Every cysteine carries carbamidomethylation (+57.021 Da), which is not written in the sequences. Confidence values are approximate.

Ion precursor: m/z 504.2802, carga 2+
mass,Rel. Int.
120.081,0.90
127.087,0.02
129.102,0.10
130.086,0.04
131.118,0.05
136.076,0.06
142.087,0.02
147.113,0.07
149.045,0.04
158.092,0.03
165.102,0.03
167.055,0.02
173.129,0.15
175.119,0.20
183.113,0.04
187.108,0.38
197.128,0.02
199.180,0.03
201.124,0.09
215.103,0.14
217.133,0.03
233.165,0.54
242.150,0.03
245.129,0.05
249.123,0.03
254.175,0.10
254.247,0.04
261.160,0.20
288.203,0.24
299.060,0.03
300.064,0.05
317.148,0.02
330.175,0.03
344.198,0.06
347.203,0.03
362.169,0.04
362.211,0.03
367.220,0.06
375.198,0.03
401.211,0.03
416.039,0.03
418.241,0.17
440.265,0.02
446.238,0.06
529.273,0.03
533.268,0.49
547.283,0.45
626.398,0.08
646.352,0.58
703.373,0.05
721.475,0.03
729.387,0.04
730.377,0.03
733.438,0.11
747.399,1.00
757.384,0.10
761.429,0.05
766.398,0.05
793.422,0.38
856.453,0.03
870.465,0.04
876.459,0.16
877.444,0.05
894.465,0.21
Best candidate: LFTVEATAR [0.99]
Modified residues: none
Molecular formula: C45H74N12O14
Calculated monoisotopic mass: 1006.5447 Da
Cleavages seen: 7 of 8
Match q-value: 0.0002
Source protein: Nephrin (NPHS1, O60500)
Residues: 195-203
Organism: Homo sapiens
Measured neutral mass: 1006.546 Da
Labelled peaks: 747.399: y7, 120.081: imm(F), 646.352: y6, 233.165: a2, 547.283: y5, 894.465: y8, 261.160: b2, 175.119: y1, 418.241: y4, 876.459: y8-H2O, 173.129: int TV-CO, 201.124: int TV, 344.198: b3-H2O, 877.444: y8-NH3, 729.387: y7-H2O, 183.113: int TV-H2O, 158.092: y1-NH3, 330.175: y3-NH3, 362.211: b3, 249.123: int FT, 529.273: y5-H2O, 347.203: y3, 730.377: y7-NH3, 401.211: y4-NH3

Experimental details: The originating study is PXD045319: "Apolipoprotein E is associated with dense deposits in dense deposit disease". The sample material stems from Homo sapiens. Sample details: material: laser-microdissected glomeruli (FFPE kidney biopsy). Proteins were proteolysed with trypsin.